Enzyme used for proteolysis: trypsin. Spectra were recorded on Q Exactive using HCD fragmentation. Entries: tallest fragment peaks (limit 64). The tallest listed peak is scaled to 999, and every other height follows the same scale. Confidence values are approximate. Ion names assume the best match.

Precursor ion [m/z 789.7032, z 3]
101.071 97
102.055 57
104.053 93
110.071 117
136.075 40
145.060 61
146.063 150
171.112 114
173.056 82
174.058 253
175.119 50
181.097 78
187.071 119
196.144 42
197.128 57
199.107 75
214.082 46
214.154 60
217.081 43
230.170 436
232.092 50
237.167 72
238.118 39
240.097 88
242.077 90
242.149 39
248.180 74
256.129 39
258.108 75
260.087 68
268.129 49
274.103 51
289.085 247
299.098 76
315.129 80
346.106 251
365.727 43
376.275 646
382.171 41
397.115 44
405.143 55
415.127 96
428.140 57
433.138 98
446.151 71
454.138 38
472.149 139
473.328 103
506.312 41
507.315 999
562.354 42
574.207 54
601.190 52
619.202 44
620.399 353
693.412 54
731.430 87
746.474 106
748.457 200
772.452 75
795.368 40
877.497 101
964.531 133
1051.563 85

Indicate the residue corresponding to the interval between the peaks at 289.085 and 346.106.
The separation is 57.021, consistent with glycine (G) at residue mass 57.021.

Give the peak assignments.
376.28: y1 +K(+229.16); 507.32: y2 +M; 620.40: y3 +I; 748.46: y4 +Q; 877.50: y5 +E; 964.53: y6 +S; 1051.56: y7 +S; 174.06: b1 +(+42.01)-M; 289.09: b2 +D; 346.11: b3 +G; 433.14: b4 +S; 619.20: b6 +GE; 731.43: y4-NH3; 415.13: b4-H2O; 472.15: b5-H2O; 601.19: b6-H2O; 146.06: a1; 405.14: a4; 145.06: internal GS; 171.11: internal LG; 173.06: internal DG; 181.10: internal PT-H2O; 187.07: internal GE; 199.11: internal PT; 214.15: internal QL-CO; 217.08: internal SE; 238.12: internal GPT-H2O; 240.10: internal EQ-H2O; 242.08: internal DGS-H2O; 242.15: internal QL; 256.13: internal GPT; 258.11: internal EQ; 260.09: internal DGS; 274.10: internal SGE; 315.13: internal GEQ; 101.07: Imm-Q; 102.06: Imm-E; 104.05: Imm-M; 230.17: intact tag

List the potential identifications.
1. (+42.01)-MDGSGEQLGSGGPTSSEQIMK(+229.16) (0.99)